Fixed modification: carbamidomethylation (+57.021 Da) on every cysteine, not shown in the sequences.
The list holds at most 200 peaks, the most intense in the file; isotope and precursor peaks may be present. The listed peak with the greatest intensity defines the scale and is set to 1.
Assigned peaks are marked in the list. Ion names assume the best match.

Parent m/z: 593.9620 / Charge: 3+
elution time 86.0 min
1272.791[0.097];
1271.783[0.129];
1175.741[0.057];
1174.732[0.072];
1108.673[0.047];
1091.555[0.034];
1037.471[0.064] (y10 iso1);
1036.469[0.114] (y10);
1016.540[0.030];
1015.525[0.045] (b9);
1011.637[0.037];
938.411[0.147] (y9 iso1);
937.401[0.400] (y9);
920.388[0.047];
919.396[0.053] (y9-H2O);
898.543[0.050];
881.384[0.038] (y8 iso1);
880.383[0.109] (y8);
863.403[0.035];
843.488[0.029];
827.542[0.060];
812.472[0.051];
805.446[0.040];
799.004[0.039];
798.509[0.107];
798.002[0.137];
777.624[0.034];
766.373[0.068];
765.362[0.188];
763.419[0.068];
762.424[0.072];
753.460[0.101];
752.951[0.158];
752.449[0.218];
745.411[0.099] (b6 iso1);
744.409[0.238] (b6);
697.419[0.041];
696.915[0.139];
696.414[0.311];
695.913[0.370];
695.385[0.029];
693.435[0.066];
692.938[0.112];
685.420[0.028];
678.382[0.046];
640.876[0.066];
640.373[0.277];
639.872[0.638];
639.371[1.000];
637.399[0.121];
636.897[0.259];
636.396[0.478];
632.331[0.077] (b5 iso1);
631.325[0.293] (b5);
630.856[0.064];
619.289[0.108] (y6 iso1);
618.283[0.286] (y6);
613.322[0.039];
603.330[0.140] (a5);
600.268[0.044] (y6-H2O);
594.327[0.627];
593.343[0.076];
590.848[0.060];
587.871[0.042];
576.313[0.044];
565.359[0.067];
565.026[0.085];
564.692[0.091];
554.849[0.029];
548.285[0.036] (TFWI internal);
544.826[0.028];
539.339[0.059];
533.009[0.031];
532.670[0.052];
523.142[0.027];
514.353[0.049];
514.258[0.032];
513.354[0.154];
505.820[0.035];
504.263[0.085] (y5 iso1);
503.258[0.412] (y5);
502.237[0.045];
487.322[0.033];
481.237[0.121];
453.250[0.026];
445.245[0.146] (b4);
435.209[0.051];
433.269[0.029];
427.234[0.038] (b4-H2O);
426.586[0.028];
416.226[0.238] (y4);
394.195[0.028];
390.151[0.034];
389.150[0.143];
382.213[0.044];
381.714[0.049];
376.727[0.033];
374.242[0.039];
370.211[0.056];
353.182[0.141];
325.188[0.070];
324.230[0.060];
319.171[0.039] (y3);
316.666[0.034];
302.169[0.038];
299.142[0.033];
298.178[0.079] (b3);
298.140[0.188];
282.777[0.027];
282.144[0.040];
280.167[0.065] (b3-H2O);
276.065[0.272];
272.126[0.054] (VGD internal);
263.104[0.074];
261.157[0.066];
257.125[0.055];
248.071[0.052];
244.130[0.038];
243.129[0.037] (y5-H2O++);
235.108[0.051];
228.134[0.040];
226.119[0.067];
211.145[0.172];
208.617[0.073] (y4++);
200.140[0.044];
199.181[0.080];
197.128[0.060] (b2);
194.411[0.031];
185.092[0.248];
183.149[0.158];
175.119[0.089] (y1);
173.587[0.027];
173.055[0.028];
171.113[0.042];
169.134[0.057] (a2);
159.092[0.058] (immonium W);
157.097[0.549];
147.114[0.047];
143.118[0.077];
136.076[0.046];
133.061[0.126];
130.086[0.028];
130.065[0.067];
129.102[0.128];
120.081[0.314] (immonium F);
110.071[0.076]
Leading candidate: PVTFWIVGDFDSPSGR
Probability correct: 99%
Intensity explained: 26%
Bonds covered: 13 of 15
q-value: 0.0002
Protein: UDP-glucose:glycoprotein glucosyltransferase 1 (Uggt1, Q6P5E4)
Location: 760-775
Organism: Mus musculus
Measured neutral mass: 1778.864 Da
Residues whose order the peaks leave open: P1-V2, S14-G15

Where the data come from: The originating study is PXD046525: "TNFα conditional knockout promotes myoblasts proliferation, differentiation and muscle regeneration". The biological material was derived from Mus musculus. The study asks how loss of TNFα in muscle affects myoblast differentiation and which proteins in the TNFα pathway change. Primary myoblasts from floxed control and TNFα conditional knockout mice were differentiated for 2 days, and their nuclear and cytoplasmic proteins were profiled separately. Protein digestion was performed with trypsin. Fragment spectra were generated by HCD and measured on Orbitrap Exploris 480.